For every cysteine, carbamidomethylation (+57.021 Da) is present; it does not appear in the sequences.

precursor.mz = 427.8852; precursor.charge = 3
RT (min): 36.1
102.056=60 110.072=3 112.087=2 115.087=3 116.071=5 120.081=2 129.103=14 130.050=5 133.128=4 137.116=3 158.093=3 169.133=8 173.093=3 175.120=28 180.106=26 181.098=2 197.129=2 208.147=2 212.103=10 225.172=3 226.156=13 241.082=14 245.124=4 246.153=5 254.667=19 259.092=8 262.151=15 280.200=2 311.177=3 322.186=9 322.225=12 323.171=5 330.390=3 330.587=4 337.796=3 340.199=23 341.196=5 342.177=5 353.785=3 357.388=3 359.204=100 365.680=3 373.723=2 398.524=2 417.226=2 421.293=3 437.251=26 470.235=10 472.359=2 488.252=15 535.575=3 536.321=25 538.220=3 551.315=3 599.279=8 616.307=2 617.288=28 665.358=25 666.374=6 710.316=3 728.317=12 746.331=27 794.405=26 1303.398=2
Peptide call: KPNPVEEEPSR - 0.99
Elemental formula: C54H88N16O20
Mass error: -1.8 ppm
Share of listed intensity explained: 80%
Backbone bonds with an ion: 9 of 10
Protein: Proliferation marker protein Ki-67 (MKI67, P46013)
Order not shown by the fragments: K1-P2
Interpreted peaks: [(102.056, "imm E"), (112.087, "imm R-NH3"), (158.093, "y1-NH3+"), (169.133, "PV-CO internal"), (175.120, "y1+"), (180.106, "y3++"), (197.129, "PV internal"), (208.147, "b2-H2O+"), (212.103, "PN internal"), (226.156, "b2+"), (241.082, "EE-H2O internal"), (245.124, "y2-NH3+"), (259.092, "EE internal"), (262.151, "y2+"), (322.186, "b3-H2O+"), (323.171, "b3-NH3+"), (340.199, "b3+"), (341.196, "y3-H2O+"), (342.177, "y3-NH3+"), (359.204, "y3+"), (437.251, "b4+"), (470.235, "y4-H2O+"), (488.252, "y4+"), (536.321, "b5+"), (599.279, "y5-H2O+"), (617.288, "y5+"), (665.358, "b6+"), (728.317, "y6-H2O+"), (746.331, "y6+"), (794.405, "b7+")]

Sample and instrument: The analysed material came from Homo sapiens. The sample: material: cultured cells; method: SILAC triplex (light, medium, heavy), Q Exactive HCD DDA; mixed cell types: embryonic stem cells, embryonic stem cell-derived MSC, bone marrow-derived MSC; extract: nuclear protein fraction; fraction: 3. Proteolysis: trypsin. Fragmented using HCD.